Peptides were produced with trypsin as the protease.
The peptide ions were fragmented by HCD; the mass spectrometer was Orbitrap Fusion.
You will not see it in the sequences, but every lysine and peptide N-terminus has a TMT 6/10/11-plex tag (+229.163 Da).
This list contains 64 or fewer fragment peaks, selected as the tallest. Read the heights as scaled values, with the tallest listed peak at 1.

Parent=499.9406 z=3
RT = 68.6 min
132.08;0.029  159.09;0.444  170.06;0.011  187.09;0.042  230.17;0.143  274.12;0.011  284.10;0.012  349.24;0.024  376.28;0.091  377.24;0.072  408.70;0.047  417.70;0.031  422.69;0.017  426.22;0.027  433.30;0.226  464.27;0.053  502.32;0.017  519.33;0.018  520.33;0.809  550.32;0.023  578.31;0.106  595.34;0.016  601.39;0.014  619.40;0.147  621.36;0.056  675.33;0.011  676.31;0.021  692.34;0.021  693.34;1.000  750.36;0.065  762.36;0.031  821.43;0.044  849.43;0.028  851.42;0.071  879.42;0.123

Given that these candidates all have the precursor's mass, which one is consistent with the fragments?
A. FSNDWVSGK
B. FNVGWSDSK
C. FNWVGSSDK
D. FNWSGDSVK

A (FSNDWVSGK). Number of matched b and y ions: 9 for A, 2 for B, 2 for C and 2 for D.

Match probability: 99%
Marked peaks: {"y1 +K": 376.28, "y2 +G": 433.30, "y3 +S": 520.33, "y4 +V": 619.40, "b1 +F": 377.24, "b2 +S": 464.27, "b3 +N": 578.31, "b4 +D": 693.34, "b5 +W": 879.42, "y3-H2O": 502.32, "y4-H2O": 601.39, "b4-H2O": 675.33, "b4-NH3": 676.31, "a1": 349.24, "a3": 550.32, "a5": 851.42, "immonium W": 159.09, "cleaved tag": 230.17}